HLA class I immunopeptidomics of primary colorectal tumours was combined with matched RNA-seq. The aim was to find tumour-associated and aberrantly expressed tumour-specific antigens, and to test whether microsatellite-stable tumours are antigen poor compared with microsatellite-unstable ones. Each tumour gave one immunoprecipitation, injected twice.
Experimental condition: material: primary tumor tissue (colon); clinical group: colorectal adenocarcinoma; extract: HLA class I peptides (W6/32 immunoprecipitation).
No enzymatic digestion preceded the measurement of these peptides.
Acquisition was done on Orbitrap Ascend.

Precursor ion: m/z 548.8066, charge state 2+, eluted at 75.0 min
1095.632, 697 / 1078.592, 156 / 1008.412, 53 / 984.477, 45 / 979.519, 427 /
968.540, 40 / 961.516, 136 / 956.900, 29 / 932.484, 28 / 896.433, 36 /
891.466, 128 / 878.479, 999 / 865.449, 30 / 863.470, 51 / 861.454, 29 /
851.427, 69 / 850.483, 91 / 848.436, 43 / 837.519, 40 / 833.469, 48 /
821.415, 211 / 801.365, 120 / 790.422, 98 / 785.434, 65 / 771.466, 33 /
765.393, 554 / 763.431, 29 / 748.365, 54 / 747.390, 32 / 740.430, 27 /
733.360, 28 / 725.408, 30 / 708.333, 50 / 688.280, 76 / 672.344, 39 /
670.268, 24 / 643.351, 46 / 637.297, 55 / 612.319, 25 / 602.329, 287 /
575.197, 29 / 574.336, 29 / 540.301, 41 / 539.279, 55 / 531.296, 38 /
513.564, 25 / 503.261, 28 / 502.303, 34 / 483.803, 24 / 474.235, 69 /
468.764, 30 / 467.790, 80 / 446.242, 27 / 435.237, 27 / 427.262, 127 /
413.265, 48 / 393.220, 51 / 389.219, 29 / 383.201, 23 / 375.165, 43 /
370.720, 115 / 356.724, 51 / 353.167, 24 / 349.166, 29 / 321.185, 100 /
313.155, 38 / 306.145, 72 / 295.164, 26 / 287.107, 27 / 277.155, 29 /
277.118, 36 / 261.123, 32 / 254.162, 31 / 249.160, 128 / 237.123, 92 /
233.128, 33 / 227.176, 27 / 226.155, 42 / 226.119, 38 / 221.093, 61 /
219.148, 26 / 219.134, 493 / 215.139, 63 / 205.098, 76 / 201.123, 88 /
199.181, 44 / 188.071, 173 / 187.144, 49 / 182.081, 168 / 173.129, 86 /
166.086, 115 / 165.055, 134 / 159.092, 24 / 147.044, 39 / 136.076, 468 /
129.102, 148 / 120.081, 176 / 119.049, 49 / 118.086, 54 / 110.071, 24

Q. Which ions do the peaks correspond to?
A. 118.086 is y1, 136.076 is imm Y, 187.144 is internal-IT-CO, 201.123 is y2-H2O, 215.139 is internal-IT, 219.134 is y2, 226.155 is b2, 233.128 is internal-PY-CO, 261.123 is internal-PY, 375.165 is internal-PYN, 383.201 is b6(2+), 389.219 is b3, 474.235 is internal-PYNV, 503.261 is b4, 574.336 is a5, 602.329 is b5, 637.297 is internal-PYNVY, 747.390 is b6-H2O, 748.365 is b6-NH3, 765.393 is b6, 850.483 is a7, 861.454 is b7-NH3, 878.479 is b7, 961.516 is b8-H2O, 979.519 is b8

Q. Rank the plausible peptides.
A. KPYNVYITV
Confidence: firm, 99%
Probably co-isolated: LYLGRAEEF, 2+, precursor 549.29. Ions: 166.086 is y1, 277.155 is b2, 708.333 is y6, 821.415 is y7, 932.484 is b8, 984.477 is y8